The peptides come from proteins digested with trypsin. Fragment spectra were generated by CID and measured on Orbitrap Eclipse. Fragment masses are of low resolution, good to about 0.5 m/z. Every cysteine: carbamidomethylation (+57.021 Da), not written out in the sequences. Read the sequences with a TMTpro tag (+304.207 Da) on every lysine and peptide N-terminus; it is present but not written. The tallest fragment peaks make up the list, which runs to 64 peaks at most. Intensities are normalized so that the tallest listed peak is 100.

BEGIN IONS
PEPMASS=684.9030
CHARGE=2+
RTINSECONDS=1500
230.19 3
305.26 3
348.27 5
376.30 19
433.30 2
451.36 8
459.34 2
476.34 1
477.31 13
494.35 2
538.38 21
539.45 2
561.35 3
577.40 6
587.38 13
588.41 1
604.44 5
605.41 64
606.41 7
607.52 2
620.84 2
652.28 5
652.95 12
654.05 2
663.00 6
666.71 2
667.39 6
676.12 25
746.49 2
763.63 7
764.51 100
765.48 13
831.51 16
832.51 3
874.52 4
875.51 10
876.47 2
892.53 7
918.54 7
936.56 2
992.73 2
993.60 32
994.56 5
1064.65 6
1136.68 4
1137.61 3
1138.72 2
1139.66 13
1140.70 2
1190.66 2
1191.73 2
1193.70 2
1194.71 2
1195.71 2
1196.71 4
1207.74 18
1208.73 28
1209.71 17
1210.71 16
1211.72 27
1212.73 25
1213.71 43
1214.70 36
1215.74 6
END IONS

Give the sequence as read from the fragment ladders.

The precursor's neutral mass is 1367.791 Da, given m/z 684.9030 and charge 2+.

y-ion series, C-terminus onward, starting at 19.018 (water plus a proton):
y1 451.36: +432.34 = K(+304.21)
y2 538.38: +87.02 = S
y3 667.39: +129.01 = E
y4 764.51: +97.12 = P
y5 892.53: +128.02 = Q
y6 993.60: +101.07 = T
Mass difference, last y ion to MH+: 375.20 = A with the terminal +304.21

The b series is read from the N-terminus and starts from a proton (1.007):
b1 376.30: +375.29 = A with the terminal +304.21
b2 477.31: +101.01 = T
b3 605.41: +128.10 = Q
b5 831.51: +226.10 = a mass that would fit E + P, or L/I + L/I
b6 918.54: +87.03 = S
Remaining mass between the last b ion and MH+ - H2O: 432.25 = K(+304.21)

Record: peptide ATQPESK, matched; mass 1367.791 Da, calculated.

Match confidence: 99%
Interpreted peaks: 348.27 a1 | 376.30 b1 | 451.36 y1 | 459.34 b2-H2O | 477.31 b2 | 538.38 y2 | 539.45 y2 13C | 577.40 a3 | 587.38 b3-H2O | 605.41 b3 | 606.41 b3 13C | 667.39 y3 | 676.12 p-H2O(2+) | 746.49 y4-H2O | 764.51 y4 | 765.48 y4 13C | 831.51 b5 | 832.51 b5 13C | 874.52 y5-H2O | 875.51 y5-NH3 | 876.47 y5-NH3 13C | 892.53 y5 | 918.54 b6 | 993.60 y6 | 994.56 y6 13C